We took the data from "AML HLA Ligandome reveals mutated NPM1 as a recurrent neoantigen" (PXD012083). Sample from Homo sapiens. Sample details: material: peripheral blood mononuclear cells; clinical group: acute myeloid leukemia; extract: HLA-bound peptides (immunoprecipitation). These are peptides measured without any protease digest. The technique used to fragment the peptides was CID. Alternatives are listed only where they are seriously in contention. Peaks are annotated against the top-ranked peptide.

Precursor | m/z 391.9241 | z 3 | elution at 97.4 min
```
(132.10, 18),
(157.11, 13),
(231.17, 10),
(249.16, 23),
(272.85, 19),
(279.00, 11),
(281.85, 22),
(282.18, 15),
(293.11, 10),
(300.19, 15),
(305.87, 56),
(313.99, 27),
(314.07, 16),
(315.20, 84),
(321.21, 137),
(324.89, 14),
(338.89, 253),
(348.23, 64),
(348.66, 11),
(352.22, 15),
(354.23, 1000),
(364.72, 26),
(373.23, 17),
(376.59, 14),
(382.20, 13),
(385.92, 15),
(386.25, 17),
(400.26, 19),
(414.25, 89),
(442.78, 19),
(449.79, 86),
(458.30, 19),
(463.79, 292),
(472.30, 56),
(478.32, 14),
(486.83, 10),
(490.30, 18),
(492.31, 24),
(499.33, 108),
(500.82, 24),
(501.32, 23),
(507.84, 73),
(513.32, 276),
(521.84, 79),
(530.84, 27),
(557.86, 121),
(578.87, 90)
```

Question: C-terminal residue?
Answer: L/I, leucine or isoleucine.

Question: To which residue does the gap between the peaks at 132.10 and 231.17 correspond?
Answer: Measured gap 99.07 versus residue mass 99.07: a match to valine (V).

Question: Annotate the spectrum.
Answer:
| m/z | ion |
|---|---|
| 132.10 | y1 |
| 157.11 | b2++ |
| 231.17 | y2 |
| 364.72 | b5-NH3++ |
| 373.23 | b5++ |
| 385.92 | prec-H2O+++ |
| 414.25 | b6-NH3++ |
| 463.79 | b7-NH3++ |
| 472.30 | b7++ |
| 500.82 | y8-NH3++ |
| 513.32 | b8-NH3++ |
| 521.84 | b8++ |

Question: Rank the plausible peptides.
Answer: RRYLRVVVL
Estimated confidence: firm, 99%

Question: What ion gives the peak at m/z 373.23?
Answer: The ion b5++ gives the peak at m/z 373.23; it corresponds to the first 5 residues (RRYLR), charge 2+.

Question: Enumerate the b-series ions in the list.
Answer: b2, b5, b7 and b8.

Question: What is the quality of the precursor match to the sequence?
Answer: The m/z should be 391.9241 in theory, so the error is -0.1 ppm.